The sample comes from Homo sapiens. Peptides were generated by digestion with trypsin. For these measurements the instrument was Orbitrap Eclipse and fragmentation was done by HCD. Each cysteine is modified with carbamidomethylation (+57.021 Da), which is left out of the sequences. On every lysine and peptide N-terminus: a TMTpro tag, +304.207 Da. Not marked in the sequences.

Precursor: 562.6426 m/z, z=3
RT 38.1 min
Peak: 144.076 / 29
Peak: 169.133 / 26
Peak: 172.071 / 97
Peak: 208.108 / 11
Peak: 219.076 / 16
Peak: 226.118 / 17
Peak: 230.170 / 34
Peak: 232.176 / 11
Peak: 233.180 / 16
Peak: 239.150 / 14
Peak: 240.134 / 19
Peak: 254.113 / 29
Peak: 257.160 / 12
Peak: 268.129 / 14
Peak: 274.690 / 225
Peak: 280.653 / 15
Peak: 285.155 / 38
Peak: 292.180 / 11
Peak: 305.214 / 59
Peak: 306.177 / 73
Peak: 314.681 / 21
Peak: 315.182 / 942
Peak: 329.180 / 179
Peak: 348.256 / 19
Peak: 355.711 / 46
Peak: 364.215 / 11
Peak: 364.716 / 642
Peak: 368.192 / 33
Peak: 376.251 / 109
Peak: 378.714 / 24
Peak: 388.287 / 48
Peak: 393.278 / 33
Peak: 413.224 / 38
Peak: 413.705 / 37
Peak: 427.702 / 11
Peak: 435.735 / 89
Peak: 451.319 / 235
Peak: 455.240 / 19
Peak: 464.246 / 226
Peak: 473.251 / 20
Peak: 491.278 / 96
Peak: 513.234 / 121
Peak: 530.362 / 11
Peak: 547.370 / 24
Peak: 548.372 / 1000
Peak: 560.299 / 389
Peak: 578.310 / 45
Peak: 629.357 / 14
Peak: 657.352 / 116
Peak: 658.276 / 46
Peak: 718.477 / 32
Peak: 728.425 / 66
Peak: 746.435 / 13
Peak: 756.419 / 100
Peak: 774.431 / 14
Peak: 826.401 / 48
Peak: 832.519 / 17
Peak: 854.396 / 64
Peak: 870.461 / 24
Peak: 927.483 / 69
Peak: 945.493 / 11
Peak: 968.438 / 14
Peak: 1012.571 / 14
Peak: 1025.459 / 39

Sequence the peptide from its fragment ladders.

Precursor (3+) at m/z 562.6426: neutral mass 1684.906 Da.

For the y series, read from the C-terminus and start from water plus a proton (19.018):
y1 451.319: +432.301 = K(+304.21)
y2 548.372: +97.053 = P
y4 718.477: +170.105 = a gap that could be A + V, or G + L/I
y5 832.519: +114.042 = N
From the last y ion up to MH+: 853.39 = a stretch of undetermined residues

b ions: N-terminus first, starting mass one proton (1.007):
b1 376.251: +375.244 = A with the terminal +304.21
b2 491.278: +115.027 = D
b3 658.276: +166.998 = S(+79.97)
b5 854.396: +196.120 = a gap that could be P + V
b6 968.438: +114.042 = N
b7 1025.459: +57.021 = G
What is left from the last b ion to MH+ less water: 642.44 = a stretch of undetermined residues

From b 1025.459, y 548.372 and the neutral mass: 113.09 = L/I

So far the sequence reads ADS[+79.9663][196.120]NGLPK, with masses in place of the unread parts. L = Leu or Ile.

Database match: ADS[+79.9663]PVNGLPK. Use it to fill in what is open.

196.120 = PV (calculated 196.121)
Calculated mass 1684.905 Da; observed 1684.906 Da.

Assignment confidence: 0.99
Identified fragments: {"y1+ +K": 451.319, "y2+ +P": 548.372, "y2++": 274.690, "y4+ +GL": 718.477, "y5+ +N": 832.519, "b1+ +A": 376.251, "b2+ +D": 491.278, "b3+ +S[+79.9663]": 658.276, "b5+ +PV": 854.396, "b6+ +N": 968.438, "b7+ +G": 1025.459, "y2-H2O+": 530.362, "b3-H3PO4+": 560.299, "b4-H3PO4+": 657.352, "b5-H3PO4+": 756.419, "b6-H3PO4+": 870.461, "b7-H3PO4+": 927.483, "a1+": 348.256, "a5+": 826.401, "int NG-CO": 144.076, "int NG": 172.071, "int NGL": 285.155, "int PVNG": 368.192, "intact tag": 305.214}